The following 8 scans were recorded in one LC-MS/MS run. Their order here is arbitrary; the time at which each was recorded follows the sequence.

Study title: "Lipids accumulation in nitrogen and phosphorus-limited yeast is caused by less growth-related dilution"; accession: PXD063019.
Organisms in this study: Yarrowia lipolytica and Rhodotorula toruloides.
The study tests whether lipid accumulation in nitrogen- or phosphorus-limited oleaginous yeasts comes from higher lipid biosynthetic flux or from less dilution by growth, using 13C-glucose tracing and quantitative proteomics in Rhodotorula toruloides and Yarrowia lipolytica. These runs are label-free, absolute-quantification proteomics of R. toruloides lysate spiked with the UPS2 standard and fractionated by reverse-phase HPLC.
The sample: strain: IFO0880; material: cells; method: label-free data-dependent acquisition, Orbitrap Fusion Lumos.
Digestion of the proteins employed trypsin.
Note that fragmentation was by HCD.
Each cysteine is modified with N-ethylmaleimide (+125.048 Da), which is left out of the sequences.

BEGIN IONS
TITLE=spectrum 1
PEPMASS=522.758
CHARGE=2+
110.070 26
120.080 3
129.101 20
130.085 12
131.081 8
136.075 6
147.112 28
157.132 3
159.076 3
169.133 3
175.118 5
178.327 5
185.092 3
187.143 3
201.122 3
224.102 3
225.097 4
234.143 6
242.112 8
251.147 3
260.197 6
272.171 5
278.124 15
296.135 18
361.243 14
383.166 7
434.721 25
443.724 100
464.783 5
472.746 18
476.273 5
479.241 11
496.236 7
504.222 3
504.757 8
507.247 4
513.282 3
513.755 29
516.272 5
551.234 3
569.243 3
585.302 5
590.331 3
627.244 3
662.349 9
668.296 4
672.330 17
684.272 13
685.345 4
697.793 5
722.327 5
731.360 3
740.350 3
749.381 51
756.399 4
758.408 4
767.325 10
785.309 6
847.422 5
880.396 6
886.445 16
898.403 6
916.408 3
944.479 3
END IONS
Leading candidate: SAHSWDTLK (confidence 0.99)
Peak annotations:
mz,ion
110.070,imm(H)
129.101,y1-H2O+
130.085,y1-NH3+
131.081,a2+
147.112,y1+
159.076,b2+
225.097,internal-HS
260.197,y2+
278.124,b3-H2O+
296.135,b3+
361.243,y3+
383.166,b4+
434.721,y7-H2O++
443.724,y7++
476.273,y4+
479.241,y8++
513.755,precursor-H2O++
551.234,b5-H2O+
569.243,b5+
662.349,y5+
684.272,b6+
749.381,y6+
880.396,b8-H2O+
886.445,y7+
898.403,b8+
RT: 29.8 min

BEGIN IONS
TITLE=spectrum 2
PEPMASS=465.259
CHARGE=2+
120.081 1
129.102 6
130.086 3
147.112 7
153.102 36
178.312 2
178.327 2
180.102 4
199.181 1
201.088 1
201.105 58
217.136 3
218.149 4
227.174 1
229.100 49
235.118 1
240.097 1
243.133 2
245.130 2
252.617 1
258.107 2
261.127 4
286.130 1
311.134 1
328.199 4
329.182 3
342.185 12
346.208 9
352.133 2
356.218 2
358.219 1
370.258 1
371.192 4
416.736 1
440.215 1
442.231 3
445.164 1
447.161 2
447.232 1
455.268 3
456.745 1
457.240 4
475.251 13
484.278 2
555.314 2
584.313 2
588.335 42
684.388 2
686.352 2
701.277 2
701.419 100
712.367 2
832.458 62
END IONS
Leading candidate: PMILEQAK (confidence 0.99)
Peak annotations:
mz,ion
129.102,y1-H2O+
130.086,y1-NH3+
147.112,y1+
199.181,internal-IL-CO
201.105,a2+
217.136,internal-MI-CO
218.149,y2+
227.174,internal-IL
229.100,b2+
240.097,internal-EQ-H2O
243.133,internal-LE
245.130,internal-MI
258.107,internal-EQ
328.199,y3-H2O+
329.182,y3-NH3+
342.185,b3+
346.208,y3+
356.218,internal-ILE
371.192,internal-LEQ
416.736,y7++
442.231,internal-LEQA
455.268,b4+
456.745,precursor-NH3++
457.240,y4-H2O+
475.251,y4+
484.278,internal-ILEQ
584.313,b5+
588.335,y5+
684.388,y6-NH3+
701.419,y6+
712.367,b6+
832.458,y7+
RT: 77.7 min

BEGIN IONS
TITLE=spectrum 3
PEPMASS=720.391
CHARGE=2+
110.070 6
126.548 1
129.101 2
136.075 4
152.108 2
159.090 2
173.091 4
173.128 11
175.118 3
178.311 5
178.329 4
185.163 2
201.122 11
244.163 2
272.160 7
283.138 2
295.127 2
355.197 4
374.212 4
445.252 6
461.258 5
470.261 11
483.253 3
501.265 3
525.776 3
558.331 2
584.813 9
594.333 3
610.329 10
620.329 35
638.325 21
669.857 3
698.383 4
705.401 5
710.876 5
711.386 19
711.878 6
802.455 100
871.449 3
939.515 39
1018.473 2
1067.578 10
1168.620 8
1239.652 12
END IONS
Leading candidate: TVATQHPFLAAAGR (confidence 0.99)
Peak annotations:
mz,ion
110.070,imm(H)
173.091,internal-AT
173.128,a2+
175.118,y1+
201.122,b2+
244.163,a3+
272.160,b3+
355.197,b4-H2O+
374.212,y4+
445.252,y5+
470.261,y9++
483.253,b5-H2O+
501.265,b5+
525.776,y10-NH3++
558.331,y6+
584.813,y11++
610.329,a6+
620.329,y12++
638.325,b6+
669.857,y13++
705.401,y7+
711.386,precursor-H2O++
711.878,precursor-NH3++
802.455,y8+
939.515,y9+
1067.578,y10+
1168.620,y11+
1239.652,y12+
RT: 60.7 min

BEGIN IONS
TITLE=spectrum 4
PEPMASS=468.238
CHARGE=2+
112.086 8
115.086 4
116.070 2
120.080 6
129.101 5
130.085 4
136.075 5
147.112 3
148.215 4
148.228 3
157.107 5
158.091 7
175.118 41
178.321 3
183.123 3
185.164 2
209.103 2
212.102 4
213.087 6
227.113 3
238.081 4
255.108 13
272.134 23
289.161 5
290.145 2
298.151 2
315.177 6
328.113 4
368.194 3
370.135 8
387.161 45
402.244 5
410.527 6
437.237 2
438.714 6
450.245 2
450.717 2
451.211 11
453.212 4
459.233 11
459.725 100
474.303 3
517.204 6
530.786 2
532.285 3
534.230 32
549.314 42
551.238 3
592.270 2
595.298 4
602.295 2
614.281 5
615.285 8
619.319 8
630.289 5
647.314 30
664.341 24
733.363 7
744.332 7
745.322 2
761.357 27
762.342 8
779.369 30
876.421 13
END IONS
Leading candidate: RDDFLNR (confidence 0.99)
Peak annotations:
mz,ion
112.086,imm(R-NH3)
120.080,imm(F)
157.107,y1-H2O+
158.091,y1-NH3+
175.118,y1+
255.108,b2-NH3+
272.134,b2+
289.161,y2+
370.135,b3-NH3+
387.161,b3+
402.244,y3+
459.233,precursor-H2O++
459.725,precursor-NH3++
517.204,b4-NH3+
532.285,y4-NH3+
534.230,b4+
549.314,y4+
619.319,a5+
630.289,b5-NH3+
647.314,b5+
664.341,y5+
733.363,a6+
744.332,b6-NH3+
761.357,b6+
762.342,y6-NH3+
779.369,y6+
RT: 34.7 min

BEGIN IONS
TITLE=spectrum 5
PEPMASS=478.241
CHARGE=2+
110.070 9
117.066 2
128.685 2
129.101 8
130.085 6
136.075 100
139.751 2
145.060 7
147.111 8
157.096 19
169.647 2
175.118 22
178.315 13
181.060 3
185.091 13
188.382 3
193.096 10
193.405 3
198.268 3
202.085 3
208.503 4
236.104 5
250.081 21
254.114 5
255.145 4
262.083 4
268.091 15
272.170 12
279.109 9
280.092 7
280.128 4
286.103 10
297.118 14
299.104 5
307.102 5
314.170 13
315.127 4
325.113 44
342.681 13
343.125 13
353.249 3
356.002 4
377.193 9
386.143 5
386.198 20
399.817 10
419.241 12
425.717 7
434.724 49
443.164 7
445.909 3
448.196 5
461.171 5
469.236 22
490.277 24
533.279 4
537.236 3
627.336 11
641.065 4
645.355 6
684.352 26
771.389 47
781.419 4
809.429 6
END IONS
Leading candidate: SPSGHAFPR (confidence 0.99)
Peak annotations:
mz,ion
110.070,imm(H)
117.066,internal-SG-CO
145.060,internal-SG
157.096,a2+
175.118,y1+
185.091,b2+
254.114,b3-H2O+
255.145,y2-NH3+
272.170,y2+
314.170,y5++
342.681,y6++
377.193,y7-H2O++
386.198,y7++
419.241,y3+
425.717,y8-H2O++
434.724,y8++
448.196,b5-H2O+
469.236,precursor-H2O++
490.277,y4+
537.236,b6+
627.336,y5+
684.352,y6+
771.389,y7+
RT: 25.4 min

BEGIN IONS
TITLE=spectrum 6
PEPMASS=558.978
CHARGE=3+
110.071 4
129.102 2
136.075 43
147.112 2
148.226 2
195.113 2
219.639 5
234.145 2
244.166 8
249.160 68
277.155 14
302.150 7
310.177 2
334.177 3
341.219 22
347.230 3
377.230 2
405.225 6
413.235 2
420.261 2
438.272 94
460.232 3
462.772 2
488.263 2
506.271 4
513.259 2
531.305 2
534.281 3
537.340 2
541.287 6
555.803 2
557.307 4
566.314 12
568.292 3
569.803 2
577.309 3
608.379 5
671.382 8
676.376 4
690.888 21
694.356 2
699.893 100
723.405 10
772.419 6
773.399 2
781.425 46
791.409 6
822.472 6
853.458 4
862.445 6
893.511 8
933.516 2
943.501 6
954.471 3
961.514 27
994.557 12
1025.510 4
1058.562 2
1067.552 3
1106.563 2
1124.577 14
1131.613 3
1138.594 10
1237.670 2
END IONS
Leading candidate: LYGPLHTAVDAVPPPK (confidence 0.99)
Peak annotations:
mz,ion
110.071,imm(H)
129.102,y1-H2O+
136.075,imm(Y)
147.112,y1+
195.113,internal-PP
219.639,y4++
244.166,y2+
249.160,a2+
277.155,b2+
334.177,b3+
341.219,y3+
405.225,internal-GPLH
420.261,y4-H2O+
438.272,y4+
534.281,b10++
537.340,y5+
557.307,y11-H2O++
566.314,y11++
569.803,b11++
608.379,y6+
671.382,y13++
690.888,y14-H2O++
699.893,y14++
723.405,y7+
772.419,y15-H2O++
781.425,y15++
822.472,y8+
853.458,b8+
893.511,y9+
994.557,y10+
1067.552,b10+
1131.613,y11+
1138.594,b11+
1237.670,b12+
RT: 54.3 min

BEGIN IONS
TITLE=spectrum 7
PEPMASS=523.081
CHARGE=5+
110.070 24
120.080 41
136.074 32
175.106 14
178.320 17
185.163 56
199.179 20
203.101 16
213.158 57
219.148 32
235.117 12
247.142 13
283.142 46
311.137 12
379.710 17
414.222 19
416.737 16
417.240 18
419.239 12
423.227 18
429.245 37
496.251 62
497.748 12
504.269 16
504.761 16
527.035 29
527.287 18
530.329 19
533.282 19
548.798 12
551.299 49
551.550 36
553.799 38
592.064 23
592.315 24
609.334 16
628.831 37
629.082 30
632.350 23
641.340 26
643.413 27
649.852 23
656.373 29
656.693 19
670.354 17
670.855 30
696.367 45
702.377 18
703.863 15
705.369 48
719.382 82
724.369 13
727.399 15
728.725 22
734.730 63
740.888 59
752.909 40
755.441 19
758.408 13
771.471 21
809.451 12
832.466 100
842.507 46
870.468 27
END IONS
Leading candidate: VFYPHGVGHLLGIDVHDVGGLPQGK (confidence 0.99)
Peak annotations:
mz,ion
110.070,imm(H)
120.080,imm(F)
136.074,imm(Y)
219.148,a2+
247.142,b2+
283.142,internal-PQG
429.245,y4+
497.748,b9++
504.269,y10++
553.799,y11++
656.373,y7+
656.693,y20+++
696.367,y14++
702.377,y21+++
734.730,y22+++
752.909,y15++
755.441,y8+
809.451,y16++
870.468,y9+
RT: 69.4 min

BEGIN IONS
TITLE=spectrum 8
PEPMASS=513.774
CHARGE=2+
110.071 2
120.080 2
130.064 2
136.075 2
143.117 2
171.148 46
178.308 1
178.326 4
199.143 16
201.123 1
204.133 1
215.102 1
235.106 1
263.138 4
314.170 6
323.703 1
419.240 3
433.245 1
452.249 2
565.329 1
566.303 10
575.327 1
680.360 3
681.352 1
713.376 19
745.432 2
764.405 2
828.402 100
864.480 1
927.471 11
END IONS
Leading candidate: VVDFFRPF (confidence 0.99)
Peak annotations:
mz,ion
120.080,imm(F)
171.148,a2+
199.143,b2+
215.102,internal-VD
263.138,y2+
314.170,b3+
419.240,y3+
566.303,y4+
713.376,y5+
764.405,b6+
828.402,y6+
927.471,y7+
RT: 82.2 min